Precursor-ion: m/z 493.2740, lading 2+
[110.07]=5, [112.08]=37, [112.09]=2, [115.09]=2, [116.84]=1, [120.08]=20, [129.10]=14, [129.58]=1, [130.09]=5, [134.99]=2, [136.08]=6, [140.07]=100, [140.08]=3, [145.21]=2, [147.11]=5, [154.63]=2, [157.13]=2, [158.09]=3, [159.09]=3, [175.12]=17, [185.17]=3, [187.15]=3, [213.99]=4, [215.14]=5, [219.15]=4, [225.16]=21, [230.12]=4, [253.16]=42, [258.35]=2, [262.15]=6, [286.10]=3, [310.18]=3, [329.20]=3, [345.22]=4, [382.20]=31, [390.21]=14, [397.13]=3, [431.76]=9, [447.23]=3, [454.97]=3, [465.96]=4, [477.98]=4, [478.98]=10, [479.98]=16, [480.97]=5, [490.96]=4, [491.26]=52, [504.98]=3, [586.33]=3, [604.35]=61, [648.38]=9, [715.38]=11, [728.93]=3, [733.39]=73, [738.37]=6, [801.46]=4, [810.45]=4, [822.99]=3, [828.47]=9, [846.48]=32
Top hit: [Acetyl]-PLELTQSR
Conf.: very strong
Modifications: acetylation on the N-terminus | Formula: C42H72N12O15 | Calculated mass: 984.5240 Da | Precursor mass error: +9.6 ppm | Intensity explained: 74% | Protein's organism: Homo sapiens | Residues whose order the peaks leave open: none
Annotation:
- y1, 175.12
- y2, 262.15
- y3, 390.21
- y4, 491.26
- y5, 604.35
- y6, 733.39
- y7, 846.48
- b1, 140.07
- b2, 253.16
- b3, 382.20
- y1-17, 158.09
- y5-18, 586.33
- y6-18, 715.38
- y7-18, 828.47
- a1, 112.08
- a2, 225.16
- internal-LT-28, 187.15
- internal-LT, 215.14
- internal-TQ, 230.12
- Imm-R-17, 112.09

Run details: In terms of species, the sample is from Homo sapiens. Peptides were produced with trypsin as the protease. Dissociation method: HCD.